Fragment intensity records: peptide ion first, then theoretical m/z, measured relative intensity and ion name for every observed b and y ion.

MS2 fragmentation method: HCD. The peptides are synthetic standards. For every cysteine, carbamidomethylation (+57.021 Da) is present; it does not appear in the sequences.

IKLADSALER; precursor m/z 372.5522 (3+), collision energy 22
874.463 [13] y8
761.379 [29] y7
699.404 [119] b7
690.342 [30] y6
628.366 [155] b6
575.315 [81] y5
541.334 [70] b5
501.783 [251] y9(2+)
488.283 [217] y4
437.735 [8] y8(2+)
426.307 [19] b4
417.246 [999] y3
355.270 [9] b3
350.205 [33] b7(2+)
314.687 [53] b6(2+)
304.162 [426] y2
288.161 [27] y5(2+)
271.171 [34] b5(2+)
244.645 [47] y4(2+)
242.186 [28] b2
209.126 [160] y3(2+)
175.119 [111] y1

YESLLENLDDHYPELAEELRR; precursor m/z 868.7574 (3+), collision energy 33
1221.101 [60] y20(2+)
1156.579 [323] y19(2+)
1113.063 [115] y18(2+)
1112.606 [123] y9
1056.521 [494] y17(2+)
999.979 [525] y16(2+)
935.458 [393] y15(2+)
886.510 [44] y7
878.437 [172] y14(2+)
821.895 [242] y13(2+)
773.426 [28] y6
764.381 [455] y12(2+)
706.868 [999] y11(2+)
638.338 [123] y10(2+)
573.347 [32] y4
556.807 [189] y9(2+)
493.229 [54] b4
444.304 [41] y3
443.759 [49] y7(2+)
380.145 [380] b3
351.698 [18] y5(2+)
293.113 [512] b2
175.119 [186] y1

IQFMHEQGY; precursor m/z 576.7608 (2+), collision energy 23
1039.430 [125] y8
971.440 [110] b8
914.419 [208] b7
911.372 [999] y7
786.360 [45] b6
764.303 [112] y6
657.318 [31] b5
633.263 [86] y5
520.219 [100] y8(2+)
496.204 [15] y4
486.224 [90] b8(2+)
457.713 [58] b7(2+)
456.189 [12] y7(2+)
393.684 [7] b6(2+)
389.218 [61] b3
367.161 [21] y3
242.150 [519] b2
239.103 [199] y2
182.081 [104] y1